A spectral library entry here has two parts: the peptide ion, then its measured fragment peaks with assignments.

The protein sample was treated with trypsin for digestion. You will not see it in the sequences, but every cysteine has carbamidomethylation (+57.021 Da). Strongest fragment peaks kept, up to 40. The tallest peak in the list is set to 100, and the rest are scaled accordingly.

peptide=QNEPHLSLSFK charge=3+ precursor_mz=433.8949
98.985  99
102.055  18 (immonium E)
110.072  38 (immonium H)
120.081  100 (immonium F)
129.067  6
129.102  54 (y1-H2O)
130.086  46 (y1-NH3)
136.076  76
147.113  53 (y1)
166.061  6
173.129  12 (LS-CO internal)
181.061  7
199.181  6
201.124  21 (LS internal)
207.113  6 (SF-CO internal)
208.954  6
209.057  11
210.951  17
225.098  6 (b2-H2O)
226.083  12 (b2-NH3)
235.109  39 (SF internal)
267.117  13
280.633  15
294.182  14 (y2)
294.630  11 (b5-H2O++)
334.181  5
338.099  6
354.141  6 (b3-H2O)
381.215  32 (y3)
416.242  23 (y7++)
464.767  18 (y8++)
494.299  6 (y4)
520.286  5 (y9-H2O++)
581.332  30 (y5)
588.254  6 (b5-H2O)
591.280  12
604.321  30
667.355  5
694.409  28 (y6)
831.463  6 (y7)
Reliability: very strong

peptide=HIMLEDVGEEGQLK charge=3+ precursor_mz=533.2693
120.081  44
127.087  16
129.103  23 (y1-H2O)
130.087  16 (y1-NH3)
136.076  62
147.113  22 (y1)
171.149  19
172.072  20
187.072  19 (GE internal)
187.107  16
217.134  22
223.156  35 (a2)
241.095  17
251.150  47 (b2)
260.197  16 (y2)
315.131  14 (EGQ internal)
320.125  13
332.160  13
341.193  13
364.181  25 (b3-H2O)
382.189  22 (b3)
445.278  31 (y4)
495.275  31 (b4)
504.260  13
574.320  45 (y5)
585.765  16
587.354  24
614.361  15
624.317  20 (b5)
703.362  15 (y6)
716.405  13
724.341  25
739.345  97 (b6)
755.408  14
760.383  100 (y7)
780.396  14
839.371  38
868.490  37
926.402  44
1073.469  14
Reliability: very strong